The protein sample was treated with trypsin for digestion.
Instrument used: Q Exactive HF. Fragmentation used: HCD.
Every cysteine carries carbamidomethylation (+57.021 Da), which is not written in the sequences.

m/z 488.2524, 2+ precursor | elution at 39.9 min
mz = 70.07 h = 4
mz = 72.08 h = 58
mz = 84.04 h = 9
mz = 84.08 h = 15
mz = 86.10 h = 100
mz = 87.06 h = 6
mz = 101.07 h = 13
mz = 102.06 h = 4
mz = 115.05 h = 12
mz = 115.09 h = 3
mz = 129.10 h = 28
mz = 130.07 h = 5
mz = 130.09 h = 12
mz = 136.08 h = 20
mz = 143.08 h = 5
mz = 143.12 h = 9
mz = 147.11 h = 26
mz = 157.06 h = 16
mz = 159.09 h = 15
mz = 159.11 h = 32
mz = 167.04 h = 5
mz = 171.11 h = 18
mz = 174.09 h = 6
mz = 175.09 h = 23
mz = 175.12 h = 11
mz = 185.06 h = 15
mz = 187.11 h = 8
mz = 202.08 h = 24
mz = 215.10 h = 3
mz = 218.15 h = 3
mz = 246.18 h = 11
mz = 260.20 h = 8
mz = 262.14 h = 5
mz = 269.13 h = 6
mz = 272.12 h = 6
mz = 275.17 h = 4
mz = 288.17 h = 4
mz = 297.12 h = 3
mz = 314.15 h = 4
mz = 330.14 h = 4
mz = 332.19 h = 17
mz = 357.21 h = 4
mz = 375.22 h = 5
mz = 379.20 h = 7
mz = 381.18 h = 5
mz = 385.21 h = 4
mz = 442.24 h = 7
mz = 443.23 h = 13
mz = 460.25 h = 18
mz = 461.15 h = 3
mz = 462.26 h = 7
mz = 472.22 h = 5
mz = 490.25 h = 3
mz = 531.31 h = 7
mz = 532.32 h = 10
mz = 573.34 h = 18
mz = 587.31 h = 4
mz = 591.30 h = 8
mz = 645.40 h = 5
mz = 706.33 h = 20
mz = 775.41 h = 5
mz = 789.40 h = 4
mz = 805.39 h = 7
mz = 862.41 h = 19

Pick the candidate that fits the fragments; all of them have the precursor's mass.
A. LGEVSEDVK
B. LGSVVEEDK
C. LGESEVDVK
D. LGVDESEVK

The peptide is LGVDESEVK (D). Ion matches (b and y): 6 for A, 6 for B, 5 for C and 10 for D.

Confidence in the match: almost certain, 99%
Peak identities: 72.08 imm. V, 84.04 imm. E-H2O, 84.08 imm. K-NH3, 86.10 imm. L/I, 102.06 imm. E, 129.10 y1-H2O, 130.09 y1-NH3, 143.12 a2, 147.11 y1, 171.11 b2, 187.11 VD-CO internal, 215.10 VD internal, 246.18 y2, 272.12 GVD internal, 357.21 y3-H2O, 375.22 y3, 385.21 b4, 461.15 DESE internal, 462.26 y4, 591.30 y5, 706.33 y6, 805.39 y7, 862.41 y8